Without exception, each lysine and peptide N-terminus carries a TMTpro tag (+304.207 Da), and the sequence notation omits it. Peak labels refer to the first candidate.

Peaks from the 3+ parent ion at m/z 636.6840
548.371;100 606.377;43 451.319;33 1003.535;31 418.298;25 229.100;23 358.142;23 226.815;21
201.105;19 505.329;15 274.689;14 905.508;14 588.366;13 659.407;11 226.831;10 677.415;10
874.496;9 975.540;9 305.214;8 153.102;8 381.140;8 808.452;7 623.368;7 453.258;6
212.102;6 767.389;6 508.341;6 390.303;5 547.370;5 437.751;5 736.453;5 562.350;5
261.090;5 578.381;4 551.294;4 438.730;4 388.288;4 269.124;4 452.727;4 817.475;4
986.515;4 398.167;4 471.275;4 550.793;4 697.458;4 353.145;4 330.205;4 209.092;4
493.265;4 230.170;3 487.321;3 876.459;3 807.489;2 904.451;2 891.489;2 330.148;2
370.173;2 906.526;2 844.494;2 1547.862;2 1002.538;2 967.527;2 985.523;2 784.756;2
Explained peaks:
201.11 → internal PM-CO
212.10 → internal PN
229.10 → internal PM
261.09 → internal ME
269.12 → internal PNG
274.69 → y2^2+
305.21 → intact tag
330.21 → y3-H2O^2+
358.14 → internal EPM
370.17 → internal TPNG
390.30 → a1
398.17 → internal PNGE
418.30 → b1
451.32 → y1
453.26 → y5^2+
487.32 → b2-H2O
505.33 → b2
548.37 → y2
578.38 → a3
588.37 → b3-H2O
606.38 → b3
659.41 → y3-H2O
677.42 → y3
808.45 → y4
817.48 → b5
874.50 → b6
905.51 → y5
975.54 → a7
985.52 → b7-H2O
986.52 → b7-NH3
1003.54 → b7
Best hit: ISTPNGEPMEPK (confidence 0.99)
Modifications: only the fixed ones; Monoisotopic mass: 1907.0319 Da; Precursor error: -0.9 ppm; Intensity explained: 75%; Bonds covered: 10 of 11; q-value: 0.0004; Taxon: Bdellovibrio bacteriovorus; Residues the ladder does not order: P4-N5

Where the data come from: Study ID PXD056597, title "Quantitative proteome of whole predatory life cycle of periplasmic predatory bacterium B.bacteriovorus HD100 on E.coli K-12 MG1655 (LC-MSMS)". This sample is of Bdellovibrio bacteriovorus HD100 origin. Sample details: strain: HD100 and K-12 MG1655; material: cell pellet; genotype: wild type; medium: Ca/HEPES buffer. Digested with trypsin. The data come from Orbitrap Fusion Lumos.